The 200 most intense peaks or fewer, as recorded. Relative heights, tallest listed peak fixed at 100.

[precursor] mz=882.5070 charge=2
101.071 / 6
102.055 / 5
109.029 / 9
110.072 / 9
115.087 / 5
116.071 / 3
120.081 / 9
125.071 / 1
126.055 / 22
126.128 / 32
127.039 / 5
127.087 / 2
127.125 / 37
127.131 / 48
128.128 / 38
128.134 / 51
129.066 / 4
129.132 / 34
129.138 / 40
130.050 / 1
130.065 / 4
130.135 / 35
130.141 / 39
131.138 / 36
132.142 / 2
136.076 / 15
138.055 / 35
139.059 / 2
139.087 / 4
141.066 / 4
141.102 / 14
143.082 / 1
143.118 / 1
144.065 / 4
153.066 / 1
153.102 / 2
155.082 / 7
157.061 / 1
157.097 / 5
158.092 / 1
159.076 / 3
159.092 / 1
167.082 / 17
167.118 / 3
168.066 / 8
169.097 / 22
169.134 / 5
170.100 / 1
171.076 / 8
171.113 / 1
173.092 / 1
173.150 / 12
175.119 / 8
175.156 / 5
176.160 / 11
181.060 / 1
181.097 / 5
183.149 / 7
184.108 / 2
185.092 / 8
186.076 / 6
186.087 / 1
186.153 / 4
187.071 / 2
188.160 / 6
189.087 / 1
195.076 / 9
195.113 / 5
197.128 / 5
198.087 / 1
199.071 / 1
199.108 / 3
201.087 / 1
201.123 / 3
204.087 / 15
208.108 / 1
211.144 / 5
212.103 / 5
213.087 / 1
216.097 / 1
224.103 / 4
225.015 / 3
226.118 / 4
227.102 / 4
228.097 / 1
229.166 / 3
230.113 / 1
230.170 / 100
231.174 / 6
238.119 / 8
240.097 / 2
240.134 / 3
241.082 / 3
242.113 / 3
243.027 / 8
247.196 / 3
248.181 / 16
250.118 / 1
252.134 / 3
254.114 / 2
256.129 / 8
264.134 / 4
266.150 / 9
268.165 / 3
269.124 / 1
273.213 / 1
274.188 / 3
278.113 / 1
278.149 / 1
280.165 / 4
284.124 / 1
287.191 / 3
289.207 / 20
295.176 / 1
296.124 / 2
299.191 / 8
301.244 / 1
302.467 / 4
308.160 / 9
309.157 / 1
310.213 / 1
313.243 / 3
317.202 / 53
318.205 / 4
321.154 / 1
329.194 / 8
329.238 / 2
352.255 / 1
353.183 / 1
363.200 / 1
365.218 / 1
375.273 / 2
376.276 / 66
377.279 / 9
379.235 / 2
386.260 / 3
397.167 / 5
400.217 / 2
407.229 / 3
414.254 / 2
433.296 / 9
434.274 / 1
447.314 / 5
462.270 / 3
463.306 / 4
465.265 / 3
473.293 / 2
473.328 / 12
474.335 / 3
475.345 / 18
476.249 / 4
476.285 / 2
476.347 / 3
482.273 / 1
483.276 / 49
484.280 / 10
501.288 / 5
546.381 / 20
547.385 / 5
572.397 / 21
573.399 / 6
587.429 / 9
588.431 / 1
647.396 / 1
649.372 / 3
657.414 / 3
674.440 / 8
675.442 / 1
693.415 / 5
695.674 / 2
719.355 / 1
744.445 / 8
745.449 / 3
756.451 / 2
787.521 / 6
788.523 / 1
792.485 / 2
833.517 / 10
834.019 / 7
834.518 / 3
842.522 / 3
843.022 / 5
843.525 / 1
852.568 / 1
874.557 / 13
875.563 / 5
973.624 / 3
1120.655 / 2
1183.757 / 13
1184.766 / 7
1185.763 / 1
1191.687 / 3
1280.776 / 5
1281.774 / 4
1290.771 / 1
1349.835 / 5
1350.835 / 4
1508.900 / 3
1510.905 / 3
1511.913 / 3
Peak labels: y1 = 376.276 | y2 = 475.345 | y3 = 546.381 | y4 = 674.440 | y5 = 787.521 | y6 = 874.557 | y7 = 973.624 | y9 = 1183.757 | b1 = 317.202 | b2 = 414.254 | y4-17 = 657.414 | y11-98 = 1349.835 | b3-98 = 483.276 | b5-98 = 693.415 | b6-98 = 792.485 | b9-98 = 1120.655 | b10-98 = 1191.687 | b11-98 = 1290.771 | a1 = 289.207 | a2 = 386.260 | p-98(2+) = 833.517 | internal PLV = 310.213 | internal SLQA = 400.217 | imm. Q = 101.071 | whole tag = 230.170 | reporter ion = 126.128 | reporter ion = 127.125 | reporter ion = 127.131 | reporter ion = 128.128 | reporter ion = 128.134 | reporter ion = 129.132 | reporter ion = 129.138 | reporter ion = 130.135 | reporter ion = 130.141 | reporter ion = 131.138 | reporter ion M+1 = 132.142 | whole tag M+1 = 231.174 | b1 M+1 = 318.205 | y1 M+1 = 377.279 | y2 M+1 = 476.347 | b3-98 M+1 = 484.280 | y3 M+1 = 547.385 | y4 M+1 = 675.442 | y5 M+1 = 788.523 | p-98(2+) M+1 = 834.019 | p-98(2+) M+2 = 834.518 | y6 M+1 = 875.563 | y9 M+1 = 1184.766 | y9 M+2 = 1185.763 | y11-98 M+1 = 1350.835
Candidates:
- [+229.1629]-SPS[+79.9663]PLVSLQAVK[+229.1629]	strong
- [+229.1629]-S[+79.9663]PSPLVSLQAVK[+229.1629]	very weak
Elemental formula: C71[13C]8H137N16[15N]2O24P
Explained intensity: 56%
Observed mass: 1762.999 Da
Residues whose order the peaks leave open: P4-L5

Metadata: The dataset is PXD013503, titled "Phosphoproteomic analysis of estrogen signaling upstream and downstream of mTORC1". Sample: Homo sapiens. The sample: strain: MCF-7; material: cells; mixed conditions: estrogen; estrogen plus rapamycin. The instrument used was Q Exactive.